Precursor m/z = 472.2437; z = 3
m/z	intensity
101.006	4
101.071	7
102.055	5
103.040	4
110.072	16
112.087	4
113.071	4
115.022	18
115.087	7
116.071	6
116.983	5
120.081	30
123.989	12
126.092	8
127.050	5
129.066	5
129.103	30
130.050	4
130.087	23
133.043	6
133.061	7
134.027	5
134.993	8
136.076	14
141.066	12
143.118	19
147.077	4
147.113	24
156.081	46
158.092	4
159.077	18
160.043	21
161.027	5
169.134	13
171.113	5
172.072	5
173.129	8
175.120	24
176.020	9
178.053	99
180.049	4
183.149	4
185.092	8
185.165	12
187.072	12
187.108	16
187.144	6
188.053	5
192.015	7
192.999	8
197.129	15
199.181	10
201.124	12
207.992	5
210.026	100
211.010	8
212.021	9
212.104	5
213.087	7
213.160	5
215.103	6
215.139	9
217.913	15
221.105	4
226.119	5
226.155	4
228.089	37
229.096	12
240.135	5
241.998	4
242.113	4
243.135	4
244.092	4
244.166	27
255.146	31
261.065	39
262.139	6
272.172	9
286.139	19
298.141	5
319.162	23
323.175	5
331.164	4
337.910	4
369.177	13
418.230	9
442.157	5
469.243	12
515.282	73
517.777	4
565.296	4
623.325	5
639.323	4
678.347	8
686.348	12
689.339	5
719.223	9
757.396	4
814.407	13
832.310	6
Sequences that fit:
* ADVLTTGAGNPVGDK	99%
PTMs: none | Precursor error: -0.5 ppm | Backbone bonds with an ion: 9 of 14 | Protein: Catalase (CAT, P04040) | Location: 24-38 | Species: Homo sapiens | Measured neutral mass: 1413.709 Da
Fragment assignments:
147.113 y(1)+
262.139 y(2)+
319.162 y(3)+
418.230 y(4)+
515.282 y(5)+
686.348 y(7)+
814.407 y(9)+
565.296 y(12)++
187.072 b(2)+
286.139 b(3)+
129.103 y(1)-H2O+
130.087 y(1)-NH3+
159.077 a(2)+

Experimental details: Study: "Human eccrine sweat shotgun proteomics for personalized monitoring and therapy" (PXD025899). The sample comes from Homo sapiens. Protein digestion was performed with trypsin. The mass spectrometer was Q Exactive Plus. Where isotope peaks gave a fragment's charge, it was converted to its singly charged m/z.